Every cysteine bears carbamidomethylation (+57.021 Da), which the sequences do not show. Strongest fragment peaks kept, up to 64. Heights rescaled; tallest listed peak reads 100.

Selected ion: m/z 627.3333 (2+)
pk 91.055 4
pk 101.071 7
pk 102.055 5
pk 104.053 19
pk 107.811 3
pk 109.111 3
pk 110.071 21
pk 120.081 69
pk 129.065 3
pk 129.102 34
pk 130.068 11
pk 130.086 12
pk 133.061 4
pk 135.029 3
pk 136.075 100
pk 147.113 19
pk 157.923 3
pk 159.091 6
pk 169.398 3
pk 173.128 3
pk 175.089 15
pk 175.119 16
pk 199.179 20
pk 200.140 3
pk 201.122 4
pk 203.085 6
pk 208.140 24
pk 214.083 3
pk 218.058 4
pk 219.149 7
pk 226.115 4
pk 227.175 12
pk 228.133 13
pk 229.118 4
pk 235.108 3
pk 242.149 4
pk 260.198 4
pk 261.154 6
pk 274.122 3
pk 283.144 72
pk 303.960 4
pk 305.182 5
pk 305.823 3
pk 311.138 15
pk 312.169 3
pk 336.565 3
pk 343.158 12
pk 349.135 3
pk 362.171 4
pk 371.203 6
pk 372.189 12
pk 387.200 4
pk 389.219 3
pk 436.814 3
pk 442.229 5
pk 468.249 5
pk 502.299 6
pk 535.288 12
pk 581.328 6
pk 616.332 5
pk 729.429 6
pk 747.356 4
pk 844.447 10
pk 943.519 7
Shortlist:
  YFVDINIQNK, probability 99%
Modified residues: none; Theoretical neutral mass: 1252.6452 Da; Error: +5.5 ppm; Backbone bonds with an ion: 8 of 9; Observed mass: 1252.652 Da; Order taken from the database: Y1-F2
Fragment ions: 136.08 (immonium Y), 283.14 (a2), 120.08 (immonium F), 129.10 (y1-H2O), 147.11 (y1), 311.14 (b2), 228.13 (int(IN)), 343.16 (int(DIN)), 130.09 (y1-NH3), 372.19 (y3-NH3), 844.45 (y7), 101.07 (immonium Q), 943.52 (y8), 729.43 (y6), 261.15 (y2), 502.30 (y4), 371.20 (y3-H2O), 616.33 (y5), 442.23 (int(VDIN)), 201.12 (int(DI-CO)), 242.15 (int(IQ)), 229.12 (int(DI)), 362.17 (int(FVD)), 389.22 (y3), 200.14 (int(IN-CO))

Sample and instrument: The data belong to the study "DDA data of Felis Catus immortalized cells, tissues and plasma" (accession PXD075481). The specimen is from Felis catus. Sample conditions: material: brain tissue; health: healthy. The digest was prepared with trypsin. The instrument was Q Exactive HF, and the fragmentation method was HCD.